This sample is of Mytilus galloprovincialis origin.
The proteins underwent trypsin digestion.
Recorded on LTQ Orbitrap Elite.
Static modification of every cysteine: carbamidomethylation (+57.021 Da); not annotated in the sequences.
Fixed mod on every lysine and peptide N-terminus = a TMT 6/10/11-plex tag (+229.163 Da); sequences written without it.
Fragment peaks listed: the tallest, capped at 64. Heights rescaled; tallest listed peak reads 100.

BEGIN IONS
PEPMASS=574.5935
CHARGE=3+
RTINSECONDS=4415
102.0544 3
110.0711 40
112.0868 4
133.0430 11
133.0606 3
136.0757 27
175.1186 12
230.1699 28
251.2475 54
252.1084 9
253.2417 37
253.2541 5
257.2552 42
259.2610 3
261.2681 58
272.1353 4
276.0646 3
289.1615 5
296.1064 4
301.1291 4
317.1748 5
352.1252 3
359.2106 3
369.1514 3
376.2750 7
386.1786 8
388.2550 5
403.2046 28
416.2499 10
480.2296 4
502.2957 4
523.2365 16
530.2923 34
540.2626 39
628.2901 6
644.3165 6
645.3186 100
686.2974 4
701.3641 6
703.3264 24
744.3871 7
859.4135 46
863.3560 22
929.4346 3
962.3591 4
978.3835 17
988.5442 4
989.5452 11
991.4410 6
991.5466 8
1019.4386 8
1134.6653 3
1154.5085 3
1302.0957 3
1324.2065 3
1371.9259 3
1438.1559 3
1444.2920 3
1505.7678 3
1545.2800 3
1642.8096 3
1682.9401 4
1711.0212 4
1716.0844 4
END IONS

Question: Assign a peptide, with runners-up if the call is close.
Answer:
1. WNDVDCYHNNR, confident, 99%

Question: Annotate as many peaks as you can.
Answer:
* 110.0711 = immonium H
* 112.0868 = immonium R-NH3
* 133.0430 = immonium C(cam)
* 136.0757 = immonium Y
* 175.1186 = y1
* 230.1699 = whole tag
* 252.1084 = HN internal
* 272.1353 = y2-NH3
* 276.0646 = DC internal
* 289.1615 = y2
* 301.1291 = YH internal
* 386.1786 = y3-NH3
* 388.2550 = a1
* 403.2046 = y3
* 416.2499 = b1
* 502.2957 = a2
* 523.2365 = y4-NH3
* 530.2923 = b2
* 540.2626 = y4
* 628.2901 = b3-NH3
* 645.3186 = b3
* 686.2974 = y5-NH3
* 703.3264 = y5
* 744.3871 = b4
* 859.4135 = b5
* 863.3560 = y6
* 978.3835 = y7
* 1019.4386 = b6

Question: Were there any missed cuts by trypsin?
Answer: No site was missed.

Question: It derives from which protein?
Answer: Mannose receptor, C type (MGAL_10B077508, A0A8B6DT42), residues 264 to 274; number of other genes with the same peptide: 1.

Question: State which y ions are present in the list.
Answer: y1, y2, y3, y4, y5, y6 and y7.

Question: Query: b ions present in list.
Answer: b1, b2, b3, b4, b5 and b6.